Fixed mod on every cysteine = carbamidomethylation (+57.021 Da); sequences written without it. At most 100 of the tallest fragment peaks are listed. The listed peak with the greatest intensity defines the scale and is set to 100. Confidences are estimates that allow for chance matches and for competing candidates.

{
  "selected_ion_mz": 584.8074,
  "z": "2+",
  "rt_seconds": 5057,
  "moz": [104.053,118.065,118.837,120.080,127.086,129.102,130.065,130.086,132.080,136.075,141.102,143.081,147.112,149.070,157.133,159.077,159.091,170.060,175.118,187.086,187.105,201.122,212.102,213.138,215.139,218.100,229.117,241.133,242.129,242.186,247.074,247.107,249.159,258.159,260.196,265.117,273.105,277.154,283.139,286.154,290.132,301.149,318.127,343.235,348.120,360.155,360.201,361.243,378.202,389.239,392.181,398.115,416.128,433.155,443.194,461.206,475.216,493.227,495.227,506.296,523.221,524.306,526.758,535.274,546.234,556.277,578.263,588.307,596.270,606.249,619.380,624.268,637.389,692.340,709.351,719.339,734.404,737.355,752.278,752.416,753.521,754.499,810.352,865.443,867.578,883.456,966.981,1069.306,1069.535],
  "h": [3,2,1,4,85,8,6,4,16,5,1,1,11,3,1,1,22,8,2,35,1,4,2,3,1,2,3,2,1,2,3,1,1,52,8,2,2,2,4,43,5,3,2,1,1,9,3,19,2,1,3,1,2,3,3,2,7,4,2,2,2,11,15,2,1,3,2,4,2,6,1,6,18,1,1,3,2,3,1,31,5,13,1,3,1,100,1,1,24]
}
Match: VWMDLYTLK, 99%
Chemical formula: C56H85N11O14S
Source protein: Aconitase/3-isopropylmalate dehydratase large subunit alpha/beta/alpha domain-containing protein (AXG93_1783s1150, A0A176VF13)
Position in protein: 416-424
Organism: Marchantia polymorpha
Neutral mass: 1167.600 Da
Order not shown by the fragments: none
Ions assigned: y(1) at 147.112, y(2) at 260.196, y(3) at 361.243, y(4) at 524.306, y(5) at 637.389, y(6) at 752.416, y(7) at 883.456, y(8) at 1069.535, y(8)^2+ at 535.274, b(2) at 286.154, y(1)-H2O at 129.102, y(1)-NH3 at 130.086, y(2)-H2O at 242.186, y(3)-H2O at 343.235, y(4)-H2O at 506.296, y(5)-H2O at 619.380, y(6)-H2O at 734.404, y(7)-H2O at 865.443, y(8)-NH3^2+ at 526.758, a(2) at 258.159, internal DL-CO at 201.122, internal TL at 215.139, internal DL at 229.117, internal MD at 247.074, internal YT-H2O at 247.107, internal LY-CO at 249.159, internal YT at 265.117, internal LY at 277.154, internal WM-CO at 290.132, internal WM at 318.127, internal MDL at 360.155, internal LYT at 378.202, internal DLY at 392.181, internal WMD at 433.155, internal DLYT at 493.227, internal MDLY at 523.221, internal WMDL at 546.234, imm(M) at 104.053, imm(Y) at 136.075, imm(W) at 159.091

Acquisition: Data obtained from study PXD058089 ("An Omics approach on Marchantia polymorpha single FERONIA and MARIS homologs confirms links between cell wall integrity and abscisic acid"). Organism of origin: Marchantia polymorpha. Recorded for this sample: run type: fraction series; material: thallus with rhizoids; pooled conditions: Tak-1, Tak-2, Mpfer-1, Mpmri-1; extract: strong cation exchange fractionation; fraction: SCX fraction 8. Proteins were subjected to digestion with trypsin. MS instrument: Q Exactive Plus | fragmentation: HCD.